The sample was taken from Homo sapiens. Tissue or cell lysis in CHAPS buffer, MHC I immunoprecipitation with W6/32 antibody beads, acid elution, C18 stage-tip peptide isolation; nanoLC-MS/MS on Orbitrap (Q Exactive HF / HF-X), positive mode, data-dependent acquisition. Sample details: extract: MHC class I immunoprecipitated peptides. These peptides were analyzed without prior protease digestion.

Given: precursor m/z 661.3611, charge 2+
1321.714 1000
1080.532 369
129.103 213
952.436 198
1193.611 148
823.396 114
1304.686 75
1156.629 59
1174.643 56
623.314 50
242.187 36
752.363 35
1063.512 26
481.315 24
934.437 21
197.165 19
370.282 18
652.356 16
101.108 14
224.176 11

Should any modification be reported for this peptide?
No reportable modification.

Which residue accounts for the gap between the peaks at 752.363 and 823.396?
For a gap of 71.033, the match is alanine (A), with residue mass 71.037.

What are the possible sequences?
KLKEAETRAEF, 0.99

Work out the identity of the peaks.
[(101.11, "a1"), (224.18, "b2-H2O"), (242.19, "b2"), (370.28, "b3"), (481.32, "b4-H2O"), (623.31, "y5"), (652.36, "parent-H2O²⁺"), (752.36, "y6"), (823.40, "y7"), (934.44, "y8-H2O"), (952.44, "y8"), (1063.51, "y9-NH3"), (1080.53, "y9"), (1156.63, "b10"), (1193.61, "y10"), (1321.71, "parent")]